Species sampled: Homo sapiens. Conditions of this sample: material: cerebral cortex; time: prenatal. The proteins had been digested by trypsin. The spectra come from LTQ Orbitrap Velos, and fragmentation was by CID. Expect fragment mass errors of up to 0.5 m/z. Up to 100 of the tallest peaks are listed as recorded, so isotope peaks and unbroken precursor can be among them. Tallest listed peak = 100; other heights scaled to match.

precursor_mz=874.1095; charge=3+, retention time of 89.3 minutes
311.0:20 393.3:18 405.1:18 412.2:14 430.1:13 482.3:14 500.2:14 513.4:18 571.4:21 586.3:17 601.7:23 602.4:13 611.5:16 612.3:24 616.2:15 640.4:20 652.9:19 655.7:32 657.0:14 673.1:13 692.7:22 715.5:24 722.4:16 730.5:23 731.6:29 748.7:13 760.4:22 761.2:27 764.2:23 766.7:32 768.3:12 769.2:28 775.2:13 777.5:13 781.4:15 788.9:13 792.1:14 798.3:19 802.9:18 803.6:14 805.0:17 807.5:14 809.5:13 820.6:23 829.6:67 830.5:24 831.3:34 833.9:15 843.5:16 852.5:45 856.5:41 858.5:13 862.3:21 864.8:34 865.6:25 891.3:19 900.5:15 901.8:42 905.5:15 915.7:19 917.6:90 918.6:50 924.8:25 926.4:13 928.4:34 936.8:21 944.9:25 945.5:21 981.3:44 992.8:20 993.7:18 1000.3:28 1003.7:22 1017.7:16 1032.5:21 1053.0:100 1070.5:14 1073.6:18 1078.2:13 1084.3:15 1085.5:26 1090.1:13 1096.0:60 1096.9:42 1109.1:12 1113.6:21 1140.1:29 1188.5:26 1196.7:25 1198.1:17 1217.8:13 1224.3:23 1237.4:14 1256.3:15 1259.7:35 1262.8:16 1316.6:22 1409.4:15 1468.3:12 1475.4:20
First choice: LDNSSSGASVVAIDNKIEQAM(ox)DLVK
Chance of being right: 0.99
Next best: nothing close
Mods: oxidation on M21 | Molecular formula: C109H186N30O42S | Theoretical neutral mass: 2619.3062 Da | Error: +0.2 ppm | Taxon: Homo sapiens
Ions assigned: 412.2 b(4)-H2O | 430.1 b(4) | 586.3 b(6)-H2O | 601.7 b(13)++ or y(16)+++ | 766.7 y(13)++ | 820.6 y(7) | 901.8 y(16)++ | 1053.0 y(20)++ | 1096.0 y(21)++ | 1196.7 y(23)++ | 1316.6 b(14)